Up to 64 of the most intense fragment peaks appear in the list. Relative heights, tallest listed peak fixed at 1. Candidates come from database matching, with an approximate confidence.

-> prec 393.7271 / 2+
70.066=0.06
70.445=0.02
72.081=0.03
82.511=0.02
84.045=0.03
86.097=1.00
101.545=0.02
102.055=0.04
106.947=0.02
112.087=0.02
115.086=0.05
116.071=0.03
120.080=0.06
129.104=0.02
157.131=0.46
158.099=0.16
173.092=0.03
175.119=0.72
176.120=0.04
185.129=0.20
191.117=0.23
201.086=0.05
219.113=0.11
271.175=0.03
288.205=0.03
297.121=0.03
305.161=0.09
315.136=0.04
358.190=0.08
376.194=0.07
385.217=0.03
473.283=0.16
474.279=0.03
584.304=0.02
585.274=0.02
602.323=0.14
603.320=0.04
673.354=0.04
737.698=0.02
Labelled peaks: 86.097 = immonium L/I, 175.119 = y1, 157.131 = a2, 185.129 = b2, 473.283 = y4, 602.323 = y5, 201.086 = int(AE), 673.354 = y6, 176.120 = y1 13C, 102.055 = immonium E, 385.217 = precursor-NH3^2, 288.205 = y2, 271.175 = y2-NH3, 173.092 = int(AE-CO), 84.045 = immonium E-H2O, 584.304 = y5-H2O, 112.087 = immonium R-NH3
Leading candidate: LAEANLR, probability 0.98
Elemental formula: C33H59N11O11 | Monoisotopic mass: 785.4396 Da | Share of listed intensity explained: 71% | Bonds covered: 5 of 6 | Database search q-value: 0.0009 | Protein: RNA polymerase sigma factor SigA (sigA, P0A4I9) | Measured neutral mass: 785.440 Da | Residues whose order the peaks leave open: A4-N5

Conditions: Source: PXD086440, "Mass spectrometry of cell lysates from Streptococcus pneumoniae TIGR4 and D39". The study covers Streptococcus pneumoniae TIGR4 and Streptococcus pneumoniae D39. Sample details: strain: D39; genotype: wild type; material: cell lysate; extract: size-exclusion fractions 4-5, >10 kDa, SDS-PAGE band. Proteins were subjected to digestion with trypsin. Note that the instrument was Q Exactive HF.